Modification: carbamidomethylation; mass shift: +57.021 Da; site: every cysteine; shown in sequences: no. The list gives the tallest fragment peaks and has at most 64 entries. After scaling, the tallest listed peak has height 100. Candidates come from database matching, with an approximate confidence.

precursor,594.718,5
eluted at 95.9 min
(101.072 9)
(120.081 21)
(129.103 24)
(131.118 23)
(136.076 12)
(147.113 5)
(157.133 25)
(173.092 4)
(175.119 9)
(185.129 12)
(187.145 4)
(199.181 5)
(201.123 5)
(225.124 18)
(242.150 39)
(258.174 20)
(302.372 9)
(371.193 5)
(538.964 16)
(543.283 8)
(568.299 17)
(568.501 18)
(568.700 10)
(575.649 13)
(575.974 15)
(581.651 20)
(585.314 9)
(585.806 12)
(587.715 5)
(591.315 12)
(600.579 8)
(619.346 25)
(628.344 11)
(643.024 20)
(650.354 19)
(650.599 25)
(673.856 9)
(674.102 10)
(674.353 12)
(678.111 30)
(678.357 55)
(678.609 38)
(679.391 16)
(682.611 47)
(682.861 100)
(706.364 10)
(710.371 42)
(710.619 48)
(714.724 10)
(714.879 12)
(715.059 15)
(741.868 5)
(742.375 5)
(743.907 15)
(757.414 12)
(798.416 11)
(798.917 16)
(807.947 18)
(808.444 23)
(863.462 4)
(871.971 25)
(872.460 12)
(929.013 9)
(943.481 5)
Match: LQEAEKQSQALQQELAMLREELRAR at M+1 (prob. 80%)
Observed mass: 2968.554 Da (M+1 peak)
Fragment assignments:
175.119: y1 +R
258.174: y4^2 +LRA
679.391: y11^2
743.907: y12^2 +E
807.947: y13^2 +Q
538.964: y13^3
871.971: y14^2 +Q
581.651: y14^3
619.346: y15^3 +L
643.024: y16^3 +A
714.724: y18^3 +SQ
757.414: y19^3 +Q
242.150: b2 +LQ
371.193: b3 +E
863.462: y14-NH3^2
225.124: b2-NH3
101.072: immonium Q
715.059: y18^3 isotope
808.444: y13^2 isotope

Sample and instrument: Derived from Homo sapiens. Sample details: material: cultured breast cancer cells. The peptides come from proteins digested with trypsin. How were the ions fragmented? By HCD.